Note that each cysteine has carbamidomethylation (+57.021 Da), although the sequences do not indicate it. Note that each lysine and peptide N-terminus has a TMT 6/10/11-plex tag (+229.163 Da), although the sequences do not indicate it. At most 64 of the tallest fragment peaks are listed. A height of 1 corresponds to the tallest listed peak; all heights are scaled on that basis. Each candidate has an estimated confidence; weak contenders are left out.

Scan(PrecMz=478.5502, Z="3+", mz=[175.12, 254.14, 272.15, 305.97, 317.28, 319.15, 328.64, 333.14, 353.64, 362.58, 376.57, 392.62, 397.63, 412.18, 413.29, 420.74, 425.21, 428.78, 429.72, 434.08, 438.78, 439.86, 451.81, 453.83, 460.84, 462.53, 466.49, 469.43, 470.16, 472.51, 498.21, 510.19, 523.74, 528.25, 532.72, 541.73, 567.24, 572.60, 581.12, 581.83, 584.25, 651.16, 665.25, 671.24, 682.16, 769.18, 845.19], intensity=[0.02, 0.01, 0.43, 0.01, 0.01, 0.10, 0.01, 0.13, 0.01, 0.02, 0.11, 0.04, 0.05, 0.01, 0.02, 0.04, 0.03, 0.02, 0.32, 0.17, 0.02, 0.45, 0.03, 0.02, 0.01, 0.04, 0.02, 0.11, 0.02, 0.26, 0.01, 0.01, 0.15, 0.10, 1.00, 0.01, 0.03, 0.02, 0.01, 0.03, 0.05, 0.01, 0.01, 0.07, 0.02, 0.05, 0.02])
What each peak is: y1 (175.12), y2 (272.15), y5 (567.24), y6 (682.16), y7 (769.18), b4 (528.25), b7(2+) (434.08), y4-H3PO4 (412.18), y6-H3PO4 (584.25), y7-H3PO4 (671.24), b7-H2O(2+) (425.21), b10-H3PO4(2+) (532.72), precursor-H2O(3+) (472.51)
Sequence: SPGGHSDGAS(+79.97)PR
Confidence: high
Backbone bonds with an ion: 6 of 11
Protein's organism: Homo sapiens
Measured neutral mass: 1432.629 Da
Residues the ladder does not order: S1-G4, G8-S10

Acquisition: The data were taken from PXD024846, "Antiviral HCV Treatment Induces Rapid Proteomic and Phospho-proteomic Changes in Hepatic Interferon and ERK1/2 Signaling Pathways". Species of origin: Homo sapiens. Sample conditions: material: liver biopsy; clinical group: chronic hepatitis C virus infection; treatment: before and after direct-acting antiviral therapy mixed in TMT plex. Spectra from Orbitrap Fusion. The fragment scans are low resolution (about ±0.5 m/z).